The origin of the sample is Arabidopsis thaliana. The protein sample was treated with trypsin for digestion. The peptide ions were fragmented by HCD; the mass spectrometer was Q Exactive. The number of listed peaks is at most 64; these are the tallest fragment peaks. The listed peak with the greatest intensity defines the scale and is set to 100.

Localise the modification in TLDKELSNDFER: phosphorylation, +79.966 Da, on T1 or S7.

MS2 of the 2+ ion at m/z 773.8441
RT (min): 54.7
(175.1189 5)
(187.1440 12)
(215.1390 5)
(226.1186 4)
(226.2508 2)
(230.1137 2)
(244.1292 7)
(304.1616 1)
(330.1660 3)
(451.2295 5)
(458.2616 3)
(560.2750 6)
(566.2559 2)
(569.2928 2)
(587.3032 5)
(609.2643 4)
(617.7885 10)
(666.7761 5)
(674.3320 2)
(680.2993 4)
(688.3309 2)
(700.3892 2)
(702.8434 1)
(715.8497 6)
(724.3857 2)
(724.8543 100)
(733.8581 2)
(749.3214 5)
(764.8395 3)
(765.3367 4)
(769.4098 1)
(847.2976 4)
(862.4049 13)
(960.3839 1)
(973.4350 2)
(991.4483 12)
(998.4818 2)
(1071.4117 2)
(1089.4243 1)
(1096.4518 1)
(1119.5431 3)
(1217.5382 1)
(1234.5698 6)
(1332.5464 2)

S7 fits b2 at 215.1390, b5 at 587.3032 and y10 2+ at 666.7761; the alternative, T1, fails to. It sits on S7: TLDKELS[+79.9663]NDFER.

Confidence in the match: very strong, 99%
Peak labels:
y1 175.1189
a2 187.1440
b2 215.1390
internal-DK 244.1292
y2 304.1616
b3 330.1660
y3 451.2295
b4 458.2616
y9-H3PO4 2+ 560.2750
y4 566.2559
b5-H2O 569.2928
b5 587.3032
y9 2+ 609.2643
y10-H3PO4 2+ 617.7885
y10 2+ 666.7761
y11-H3PO4 2+ 674.3320
y5 680.2993
b6 700.3892
precursor-H3PO4 2+ 724.8543
y6-H3PO4 749.3214
precursor-H2O 2+ 764.8395
precursor-NH3 2+ 765.3367
b7-H3PO4 769.4098
y6 847.2976
y7-H3PO4 862.4049
y7 960.3839
y8-H3PO4 991.4483
b9-H3PO4 998.4818
y8-H2O 1071.4117
y8 1089.4243
b9 1096.4518
y9-H3PO4 1119.5431
y10-H3PO4 1234.5698
y10 1332.5464